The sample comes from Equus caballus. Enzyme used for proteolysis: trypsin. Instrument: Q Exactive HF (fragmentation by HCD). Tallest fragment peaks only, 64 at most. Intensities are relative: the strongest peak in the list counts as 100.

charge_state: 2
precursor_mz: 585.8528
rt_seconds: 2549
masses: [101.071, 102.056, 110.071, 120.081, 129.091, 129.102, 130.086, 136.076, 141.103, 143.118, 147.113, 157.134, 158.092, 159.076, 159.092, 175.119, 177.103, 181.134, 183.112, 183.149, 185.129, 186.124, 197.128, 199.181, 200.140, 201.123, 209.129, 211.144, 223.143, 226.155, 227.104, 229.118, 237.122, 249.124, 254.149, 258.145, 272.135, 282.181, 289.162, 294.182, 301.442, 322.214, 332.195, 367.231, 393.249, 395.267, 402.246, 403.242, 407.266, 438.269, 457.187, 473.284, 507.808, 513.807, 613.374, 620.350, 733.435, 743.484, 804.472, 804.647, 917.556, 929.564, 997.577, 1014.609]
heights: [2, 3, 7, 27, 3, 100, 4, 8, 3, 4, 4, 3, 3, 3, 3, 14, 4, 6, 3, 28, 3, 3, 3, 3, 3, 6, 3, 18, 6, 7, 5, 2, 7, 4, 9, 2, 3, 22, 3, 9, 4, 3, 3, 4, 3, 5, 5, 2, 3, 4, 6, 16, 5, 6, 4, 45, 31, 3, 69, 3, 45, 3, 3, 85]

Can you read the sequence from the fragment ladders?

For the precursor at m/z 585.8528 in charge state 2+, the neutral mass is 1169.691 Da.

y series from the C-terminal end, starting value H2O + H+ (19.018):
y1 175.119: +156.101 = R
y2 289.162: +114.043 = N
y3 402.246: +113.084 = L/I
y4 473.284: +71.038 = A
y5 620.350: +147.066 = F
y6 733.435: +113.085 = L/I
y7 804.472: +71.037 = A
y8 917.556: +113.084 = L/I
y9 1014.609: +97.053 = P
Between the last y ion and the whole peptide (MH+): 156.09 = V with the terminal +57.02

b ions: N-terminus first, starting mass one proton (1.007):
b2 254.149: +253.142 = possibly P + R (order not shown)
b3 367.231: +113.082 = L/I
b4 438.269: +71.038 = A

The sequence assigned to this spectrum is [Carbamidomethyl]-VPLALFALNR, and its computed mass is 1169.692 Da. Caveat: nothing in these steps tells L from I.

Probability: 85%
Ion assignments: 120.081 is Imm-F | 129.102 is a1 | 157.134 is int LA-CO | 158.092 is y1-NH3 | 175.119 is y1 | 183.149 is int PL-CO | 185.129 is int LA | 211.144 is int PL | 226.155 is a2 | 254.149 is b2 | 272.135 is y2-NH3 | 282.181 is int PLA | 289.162 is y2 | 332.195 is int ALF | 367.231 is b3 | 395.267 is int PLAL | 402.246 is y3 | 438.269 is b4 | 473.284 is y4 | 507.808 is y9^2 | 613.374 is int PLALFA | 620.350 is y5 | 733.435 is y6 | 804.472 is y7 | 917.556 is y8 | 997.577 is y9-NH3 | 1014.609 is y9